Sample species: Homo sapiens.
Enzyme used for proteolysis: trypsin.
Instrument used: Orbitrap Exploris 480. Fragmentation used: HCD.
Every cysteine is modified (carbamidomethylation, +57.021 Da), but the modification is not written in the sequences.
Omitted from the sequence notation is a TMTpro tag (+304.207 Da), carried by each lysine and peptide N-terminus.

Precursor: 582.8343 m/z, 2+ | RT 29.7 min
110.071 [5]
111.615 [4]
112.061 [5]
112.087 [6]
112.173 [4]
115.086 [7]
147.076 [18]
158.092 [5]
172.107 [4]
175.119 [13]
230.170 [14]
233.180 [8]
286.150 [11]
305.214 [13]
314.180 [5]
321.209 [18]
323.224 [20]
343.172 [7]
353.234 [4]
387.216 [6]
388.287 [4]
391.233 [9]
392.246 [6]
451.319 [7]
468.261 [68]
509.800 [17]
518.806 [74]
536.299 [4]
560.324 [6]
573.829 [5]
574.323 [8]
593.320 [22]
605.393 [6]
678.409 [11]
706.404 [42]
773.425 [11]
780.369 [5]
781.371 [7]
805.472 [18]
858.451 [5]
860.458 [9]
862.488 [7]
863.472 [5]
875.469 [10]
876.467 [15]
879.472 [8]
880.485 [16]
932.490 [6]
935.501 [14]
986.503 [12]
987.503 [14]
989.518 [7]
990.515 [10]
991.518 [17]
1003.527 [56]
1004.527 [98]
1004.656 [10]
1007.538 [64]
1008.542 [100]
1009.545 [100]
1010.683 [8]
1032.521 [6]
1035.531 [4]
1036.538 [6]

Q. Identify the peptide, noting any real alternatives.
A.
1. SGSGLVGRQ	0.99

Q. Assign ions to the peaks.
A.
112.087,Imm-R-NH3
147.076,y(1)
286.150,y(2)-NH3
305.214,intact tag
343.172,y(3)-NH3
387.216,y(8) 2+
392.246,b(1)
509.800,b(8) 2+
536.299,b(3)
573.829,precursor-H2O 2+
574.323,precursor-NH3 2+
593.320,b(4)
678.409,a(5)
706.404,b(5)
773.425,y(8)
805.472,b(6)
862.488,b(7)

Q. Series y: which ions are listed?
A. y1 and y8.

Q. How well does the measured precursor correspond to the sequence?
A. Calculated m/z 582.8364 implies an error of -3.7 ppm.

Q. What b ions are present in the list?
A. b1, b3, b4, b5, b6, b7 and b8.